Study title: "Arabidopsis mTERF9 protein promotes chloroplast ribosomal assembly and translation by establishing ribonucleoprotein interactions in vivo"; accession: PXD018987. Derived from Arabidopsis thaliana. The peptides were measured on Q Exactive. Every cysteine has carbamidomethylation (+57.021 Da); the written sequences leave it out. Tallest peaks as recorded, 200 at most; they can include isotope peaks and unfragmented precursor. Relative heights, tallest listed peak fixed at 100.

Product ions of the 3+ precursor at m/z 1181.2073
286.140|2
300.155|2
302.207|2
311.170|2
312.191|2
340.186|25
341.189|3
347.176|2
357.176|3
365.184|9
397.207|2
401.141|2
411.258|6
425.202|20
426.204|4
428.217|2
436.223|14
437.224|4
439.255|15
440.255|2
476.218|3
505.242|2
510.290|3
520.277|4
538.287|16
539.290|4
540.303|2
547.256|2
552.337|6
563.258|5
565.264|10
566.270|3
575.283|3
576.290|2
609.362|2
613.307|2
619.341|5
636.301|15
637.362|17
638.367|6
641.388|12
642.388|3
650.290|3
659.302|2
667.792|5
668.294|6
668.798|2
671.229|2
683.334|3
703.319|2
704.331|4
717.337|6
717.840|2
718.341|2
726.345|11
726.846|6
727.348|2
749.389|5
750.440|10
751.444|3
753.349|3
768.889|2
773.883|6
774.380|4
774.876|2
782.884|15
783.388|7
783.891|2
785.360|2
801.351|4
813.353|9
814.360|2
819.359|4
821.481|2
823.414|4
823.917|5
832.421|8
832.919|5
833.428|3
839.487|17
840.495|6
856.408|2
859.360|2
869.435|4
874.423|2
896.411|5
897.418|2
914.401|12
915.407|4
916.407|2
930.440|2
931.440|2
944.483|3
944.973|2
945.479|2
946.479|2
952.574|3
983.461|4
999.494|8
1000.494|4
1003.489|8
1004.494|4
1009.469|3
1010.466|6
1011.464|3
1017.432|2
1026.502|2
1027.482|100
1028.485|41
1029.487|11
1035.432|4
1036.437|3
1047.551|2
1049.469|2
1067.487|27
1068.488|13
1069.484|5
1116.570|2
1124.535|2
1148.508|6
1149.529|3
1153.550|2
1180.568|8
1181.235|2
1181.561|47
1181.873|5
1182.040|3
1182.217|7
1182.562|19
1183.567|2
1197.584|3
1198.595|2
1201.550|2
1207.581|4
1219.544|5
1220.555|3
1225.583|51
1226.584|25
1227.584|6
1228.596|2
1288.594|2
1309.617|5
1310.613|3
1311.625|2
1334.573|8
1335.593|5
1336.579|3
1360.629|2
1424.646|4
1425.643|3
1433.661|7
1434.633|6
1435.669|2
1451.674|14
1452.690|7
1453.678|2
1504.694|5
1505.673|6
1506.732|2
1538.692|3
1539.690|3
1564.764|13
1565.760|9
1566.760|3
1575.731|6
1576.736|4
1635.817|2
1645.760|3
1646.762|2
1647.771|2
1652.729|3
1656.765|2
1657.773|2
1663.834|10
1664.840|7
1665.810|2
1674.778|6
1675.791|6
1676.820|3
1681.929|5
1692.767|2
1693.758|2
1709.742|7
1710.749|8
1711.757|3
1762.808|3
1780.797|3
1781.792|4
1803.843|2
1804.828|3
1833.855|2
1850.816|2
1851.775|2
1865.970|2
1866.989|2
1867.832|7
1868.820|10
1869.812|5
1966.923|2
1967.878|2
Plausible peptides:
1. MSKEVEDSELADVAAVSAGNNDEIGNM[Oxidation]IAEAMSK (99%)
Modified residues: oxidation on M27 | Chemical formula: C143H237N39O59S3 | Theoretical neutral mass: 3540.5906 Da | Intensity explained: 32% | Bond coverage: 27 of 33 | Protein match: Chaperonin 60 subunit beta 1, chloroplastic (CPN60B1, P21240) | Protein positions: 189-222 | Protein's organism: Arabidopsis thaliana | Order taken from the database: M1-K3, S8-E9, E23-I24, M32-K34
Peaks accounted for:
* 1067.487 = y10
* 636.301 = y6
* 436.223 = y4
* 1068.488 = y10 13C
* 565.264 = y5
* 1868.820 = y18 13C
* 365.184 = y3
* 1710.749 = y16 13C
* 1003.489 = y10-64
* 1334.573 = b12
* 832.421 = y8-64
* 1867.832 = y18
* 1709.742 = y16
* 1433.661 = b13
* 1010.466 = y9
* 717.337 = b13^2
* 1674.778 = b16
* 1675.791 = b16 13C
* 668.294 = b12^2 13C
* 1575.731 = b15
* 1505.673 = b14 13C
* 1148.508 = b10
* 667.792 = b12^2
* 1335.593 = b12 13C
* 1069.484 = y10 13C2
* 1504.694 = b14
* 1869.812 = y18 13C2
* 1309.617 = y12
* 749.389 = y7
* 1219.544 = b11
* 896.411 = y8
* 1424.646 = y13
* 1576.736 = b15 13C
* 1035.432 = b9
* 437.224 = y4 13C
* 1781.792 = y17 13C
* 1004.494 = y10-64 13C
* 704.331 = b6
* 801.351 = b7-18
* 819.359 = b7
* 1336.579 = b12 13C2
* 476.218 = b4
* 1780.797 = y17
* 1645.760 = b32-18^2
* 1149.529 = b10 13C
* 1676.820 = b16 13C2
* 1539.690 = y14 13C
* 1804.828 = y18-64 13C
* 1538.692 = y14
* 357.176 = internal ADVA
* 1310.613 = y12 13C
* 1036.437 = b9 13C
* 1425.643 = y13 13C
* 575.283 = b5
* 833.428 = y8-64 13C
* 1011.464 = y9 13C
* 1762.808 = y17-18
* 566.270 = y5 13C
* 1711.757 = y16 13C2
* 1652.729 = y15
* 1220.555 = b11 13C
* 1116.570 = y11-64
* 668.798 = b12^2 13C2
* 286.140 = internal ADV
* 300.155 = internal LAD
* 1803.843 = y18-64
* 1360.629 = y13-64
* 1850.816 = y18-17
* 1656.765 = b16-18
* 718.341 = b13^2 13C2
* 1692.767 = y16-17
* 1017.432 = b9-18
* 401.141 = internal GNND
* 1693.758 = y16-17 13C
* 547.256 = y5-18
* 1153.550 = y23-17^2
* 1201.550 = b11-18
* 1049.469 = y10-18
* 897.418 = y8 13C
* 1966.923 = y19
* 1657.773 = b16-18 13C
* 946.479 = y9-64
* 347.176 = b3
* 1311.625 = y12 13C2
* 576.290 = b5 13C
* 717.840 = b13^2 13C